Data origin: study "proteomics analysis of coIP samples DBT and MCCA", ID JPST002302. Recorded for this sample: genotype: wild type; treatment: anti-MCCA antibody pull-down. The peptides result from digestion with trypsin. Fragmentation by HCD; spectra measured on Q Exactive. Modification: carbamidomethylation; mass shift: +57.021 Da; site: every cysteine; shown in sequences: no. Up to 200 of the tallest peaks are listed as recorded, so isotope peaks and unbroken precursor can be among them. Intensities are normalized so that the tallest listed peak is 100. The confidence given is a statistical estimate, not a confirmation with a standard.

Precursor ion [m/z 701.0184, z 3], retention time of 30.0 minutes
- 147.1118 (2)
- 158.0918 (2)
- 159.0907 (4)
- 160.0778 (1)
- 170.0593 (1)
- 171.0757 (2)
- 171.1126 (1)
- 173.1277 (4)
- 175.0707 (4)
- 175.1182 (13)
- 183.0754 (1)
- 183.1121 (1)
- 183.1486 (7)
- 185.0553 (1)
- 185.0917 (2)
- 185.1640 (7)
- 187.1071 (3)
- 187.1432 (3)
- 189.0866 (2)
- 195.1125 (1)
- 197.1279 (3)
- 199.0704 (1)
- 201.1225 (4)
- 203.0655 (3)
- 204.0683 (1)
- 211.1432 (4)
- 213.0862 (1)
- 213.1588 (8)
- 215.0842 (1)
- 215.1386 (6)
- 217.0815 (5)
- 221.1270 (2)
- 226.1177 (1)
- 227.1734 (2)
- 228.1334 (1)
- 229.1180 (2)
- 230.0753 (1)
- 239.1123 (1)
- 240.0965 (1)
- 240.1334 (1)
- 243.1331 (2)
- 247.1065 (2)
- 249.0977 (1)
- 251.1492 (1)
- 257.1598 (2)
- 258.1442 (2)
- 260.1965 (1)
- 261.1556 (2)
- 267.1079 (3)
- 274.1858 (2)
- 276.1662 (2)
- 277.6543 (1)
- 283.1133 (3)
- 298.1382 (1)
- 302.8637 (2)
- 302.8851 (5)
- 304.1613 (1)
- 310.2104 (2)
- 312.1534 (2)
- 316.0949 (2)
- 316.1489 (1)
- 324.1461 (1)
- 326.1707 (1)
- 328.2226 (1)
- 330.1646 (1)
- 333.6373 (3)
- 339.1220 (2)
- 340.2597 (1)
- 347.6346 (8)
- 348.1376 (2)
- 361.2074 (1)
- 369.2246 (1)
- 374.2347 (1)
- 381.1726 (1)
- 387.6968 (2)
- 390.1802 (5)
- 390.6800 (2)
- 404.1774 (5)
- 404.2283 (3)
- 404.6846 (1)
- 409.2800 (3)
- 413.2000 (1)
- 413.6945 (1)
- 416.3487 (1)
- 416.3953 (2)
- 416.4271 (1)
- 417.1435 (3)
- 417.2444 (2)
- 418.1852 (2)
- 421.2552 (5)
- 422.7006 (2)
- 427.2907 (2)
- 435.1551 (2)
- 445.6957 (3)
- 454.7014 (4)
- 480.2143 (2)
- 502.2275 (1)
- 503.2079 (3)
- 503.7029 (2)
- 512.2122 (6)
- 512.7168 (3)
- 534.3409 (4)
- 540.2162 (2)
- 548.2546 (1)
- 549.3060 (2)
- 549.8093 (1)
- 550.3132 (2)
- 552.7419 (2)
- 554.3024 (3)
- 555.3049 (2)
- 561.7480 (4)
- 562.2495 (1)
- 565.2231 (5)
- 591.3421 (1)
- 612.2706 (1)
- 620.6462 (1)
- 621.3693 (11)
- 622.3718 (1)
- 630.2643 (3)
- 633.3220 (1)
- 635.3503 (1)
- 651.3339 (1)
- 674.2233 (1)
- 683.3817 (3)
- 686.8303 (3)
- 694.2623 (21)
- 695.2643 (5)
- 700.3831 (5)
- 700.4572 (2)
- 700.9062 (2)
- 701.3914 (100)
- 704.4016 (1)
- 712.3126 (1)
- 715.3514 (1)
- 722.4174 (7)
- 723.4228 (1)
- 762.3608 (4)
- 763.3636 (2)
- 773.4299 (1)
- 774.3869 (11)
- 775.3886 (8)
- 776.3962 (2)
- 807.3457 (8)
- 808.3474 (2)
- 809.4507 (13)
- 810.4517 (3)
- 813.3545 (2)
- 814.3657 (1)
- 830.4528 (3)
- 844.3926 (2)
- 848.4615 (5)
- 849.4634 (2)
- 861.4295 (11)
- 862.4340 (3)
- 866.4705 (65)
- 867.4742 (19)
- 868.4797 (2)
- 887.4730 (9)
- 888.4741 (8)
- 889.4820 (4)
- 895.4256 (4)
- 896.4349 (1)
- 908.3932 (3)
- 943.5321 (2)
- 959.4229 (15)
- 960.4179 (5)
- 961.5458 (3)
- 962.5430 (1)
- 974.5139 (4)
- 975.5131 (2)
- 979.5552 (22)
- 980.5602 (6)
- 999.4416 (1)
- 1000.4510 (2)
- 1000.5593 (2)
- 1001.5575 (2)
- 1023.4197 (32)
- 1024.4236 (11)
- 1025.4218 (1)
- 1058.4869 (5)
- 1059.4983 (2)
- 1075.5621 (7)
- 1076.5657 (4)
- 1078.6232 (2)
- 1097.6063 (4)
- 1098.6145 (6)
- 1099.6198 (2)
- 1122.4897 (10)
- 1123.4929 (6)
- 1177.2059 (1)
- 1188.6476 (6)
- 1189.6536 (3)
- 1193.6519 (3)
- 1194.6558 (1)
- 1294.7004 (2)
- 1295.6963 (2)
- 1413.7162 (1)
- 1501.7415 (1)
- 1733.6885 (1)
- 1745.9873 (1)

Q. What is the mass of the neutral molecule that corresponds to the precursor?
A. 2100.033 Da. Working: subtract the proton mass 1.00728 from the m/z, then multiply by 3.

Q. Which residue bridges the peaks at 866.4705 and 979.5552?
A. Observed 113.0847, residue mass 113.0841, matched to leucine or isoleucine (L/I).

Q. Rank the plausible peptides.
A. RM[+15.9949]NM[+15.9949]EITDVLGSTSLFVR (confidence 99%)

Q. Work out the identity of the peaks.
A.
866.4705: y8
1023.4197: b8
979.5552: y9
694.2623: b5
867.4742: y8 iso1
959.4229: b8-CH4SO
175.1182: y1
809.4507: y7
621.3693: y5
1024.4236: b8 iso1
1122.4897: b9
347.6346: b5^2
807.3457: b6
213.1588: VL internal
185.1640: VL-CO internal
722.4174: y6
980.5602: y9 iso1
1123.4929: b9 iso1
215.1386: IT internal
512.2122: b8^2
695.2643: b5 iso1
404.1774: b6^2
848.4615: y8-H2O
565.2231: b4
960.4179: b8-CH4SO iso1
217.0815: TD internal
421.2552: y3
1058.4869: b9-CH4SO
534.3409: y4
454.7014: b7^2
173.1277: SL-CO internal
561.7480: b9^2
201.1225: SL internal
961.5458: y9-H2O
503.2079: b8-H2O^2
630.2643: b5-CH4SO
810.4517: y7 iso1
187.1432: IT-CO internal
197.1279: IT-H2O internal
512.7168: b8^2 iso1
1193.6519: y11
404.2283: y3-NH3
445.6957: b7-H2O^2
908.3932: b7
283.1133: b4^2
1294.7004: y12
312.1534: ITD-H2O internal
189.0866: ST internal
158.0918: y1-NH3
257.1598: y2-NH3
274.1858: y2
1078.6232: y10
503.7029: b8-NH3^2
348.1376: b5^2 iso1
339.1220: b5-NH3^2
418.1852: b3
849.4634: y8-H2O iso1
552.7419: b9-H2O^2
258.1442: LGS internal
243.1331: EI internal
1295.6963: y12 iso1
171.0757: ST-H2O internal
868.4797: y8 iso2
1059.4983: b9-CH4SO iso1
808.3474: b6 iso1
844.3926: b7-CH4SO
1025.4218: b8 iso2
962.5430: y9-H2O iso1
240.1334: LGS-H2O internal
171.1126: LG internal
723.4228: y6 iso1
1194.6558: y11 iso1
330.1646: ITD internal
183.1121: SL-H2O internal
562.2495: b9^2 iso1
622.3718: y5 iso1
199.0704: TD-H2O internal
298.1382: TDV-H2O internal
316.1489: TDV internal